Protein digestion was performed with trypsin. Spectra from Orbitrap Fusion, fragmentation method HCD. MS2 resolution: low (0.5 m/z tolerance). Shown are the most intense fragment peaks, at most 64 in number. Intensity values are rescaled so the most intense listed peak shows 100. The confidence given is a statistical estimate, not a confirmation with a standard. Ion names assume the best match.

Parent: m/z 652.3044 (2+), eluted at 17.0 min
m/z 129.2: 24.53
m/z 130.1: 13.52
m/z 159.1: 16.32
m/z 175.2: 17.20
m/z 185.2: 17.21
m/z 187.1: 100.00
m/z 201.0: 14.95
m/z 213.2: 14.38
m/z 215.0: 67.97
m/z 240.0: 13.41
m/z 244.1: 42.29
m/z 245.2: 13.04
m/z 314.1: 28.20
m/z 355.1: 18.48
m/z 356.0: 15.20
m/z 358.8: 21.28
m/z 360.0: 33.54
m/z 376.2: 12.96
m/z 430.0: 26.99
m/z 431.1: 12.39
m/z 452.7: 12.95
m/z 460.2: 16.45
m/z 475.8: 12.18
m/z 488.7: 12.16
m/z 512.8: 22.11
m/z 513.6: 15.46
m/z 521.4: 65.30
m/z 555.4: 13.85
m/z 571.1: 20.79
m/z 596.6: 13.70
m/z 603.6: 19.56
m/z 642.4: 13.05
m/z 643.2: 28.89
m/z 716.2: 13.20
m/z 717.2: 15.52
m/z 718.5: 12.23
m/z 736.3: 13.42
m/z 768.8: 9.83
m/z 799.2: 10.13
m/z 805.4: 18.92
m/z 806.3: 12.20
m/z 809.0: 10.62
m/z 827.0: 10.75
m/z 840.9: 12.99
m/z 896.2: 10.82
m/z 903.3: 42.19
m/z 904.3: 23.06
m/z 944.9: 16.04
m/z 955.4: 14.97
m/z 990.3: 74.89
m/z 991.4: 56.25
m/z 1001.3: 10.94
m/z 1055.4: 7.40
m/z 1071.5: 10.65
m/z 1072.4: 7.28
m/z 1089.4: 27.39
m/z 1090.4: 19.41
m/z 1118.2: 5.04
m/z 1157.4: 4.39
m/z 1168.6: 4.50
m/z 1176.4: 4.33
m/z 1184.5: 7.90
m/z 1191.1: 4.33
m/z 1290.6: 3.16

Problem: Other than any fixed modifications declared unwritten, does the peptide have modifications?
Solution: No, there is none to report.

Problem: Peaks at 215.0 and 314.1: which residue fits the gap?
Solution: The distance between the peaks is 99.1, which fits the residue mass of valine (V), 99.1.

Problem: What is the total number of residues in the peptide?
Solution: 12 residues.

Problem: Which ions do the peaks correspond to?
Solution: 244.1: y2 +PK | 460.2: y4 +SE | 717.2: y6 +EQ | 903.3: y8 +GE | 990.3: y9 +S | 1089.4: y10 +V | 215.0: b2 +DV | 314.1: b3 +V | 716.2: b7 | 1157.4: b11 | 355.1: y3-H2O | 187.1: a2 | 643.2: prec-H2O++ | 904.3: y8 isotope | 991.4: y9 isotope | 1090.4: y10 isotope

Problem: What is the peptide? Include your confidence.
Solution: DVVSGEEQSEPK
How sure: 99%

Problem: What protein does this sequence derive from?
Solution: DNA ligase (lig1.L, A0A1L8FMV1), residues 269 to 280.